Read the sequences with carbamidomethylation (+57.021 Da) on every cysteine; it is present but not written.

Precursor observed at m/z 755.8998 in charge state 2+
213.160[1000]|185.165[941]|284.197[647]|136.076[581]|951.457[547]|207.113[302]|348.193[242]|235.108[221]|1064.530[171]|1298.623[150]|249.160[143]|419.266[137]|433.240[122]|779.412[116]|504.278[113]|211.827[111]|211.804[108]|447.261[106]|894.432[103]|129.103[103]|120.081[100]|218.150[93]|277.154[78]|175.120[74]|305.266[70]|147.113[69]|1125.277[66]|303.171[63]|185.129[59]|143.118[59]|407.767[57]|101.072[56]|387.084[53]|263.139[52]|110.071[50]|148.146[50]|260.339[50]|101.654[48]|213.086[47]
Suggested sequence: VIAYLGN[Deamidated]GAFASQAK [0.98]
Elemental formula: C69H107N17O21
Mass error: +1.5 ppm
Share of listed intensity explained: 87%
Cleavages seen: 10 of 14
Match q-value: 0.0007
From protein: NADPH:quinone oxidoreductase (H16_A2377, Q0K949)
Order not shown by the fragments: V1-I2, G8-F10, S12-Q13
Fragment ions: y1 at 147.113, y2 at 218.150, y4 at 433.240, y5 at 504.278, y8 at 779.412, y9 at 894.432, y10 at 951.457, y11 at 1064.530, y13 at 1298.623, b2 at 213.160, b3 at 284.197, b4 at 447.261, y1-H2O at 129.103, a2 at 185.165, a4 at 419.266, IA internal at 185.129, AY-CO internal at 207.113, AY internal at 235.108, YL-CO internal at 249.160, YL internal at 277.154, IAY internal at 348.193, immonium Q at 101.072, immonium F at 120.081, immonium Y at 136.076

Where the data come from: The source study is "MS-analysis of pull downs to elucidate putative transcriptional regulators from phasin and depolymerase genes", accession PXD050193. The sample derives from Cupriavidus necator H16. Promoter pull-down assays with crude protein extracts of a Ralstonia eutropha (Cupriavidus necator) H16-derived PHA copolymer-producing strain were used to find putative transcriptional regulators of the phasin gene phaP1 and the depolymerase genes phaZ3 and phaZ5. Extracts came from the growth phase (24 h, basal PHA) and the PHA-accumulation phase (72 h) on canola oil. Recorded for this sample: strain: Re2058/pCB113 (derived from H16); material: promoter pull-down eluate from crude protein extract; medium: mineral salts medium with canola oil and urea; treatment: promoter DNA pull-down. The proteins underwent trypsin digestion. Measurements were performed with Q Exactive HF as the instrument. The software merged each recognised isotope cluster into one peak at charge 1.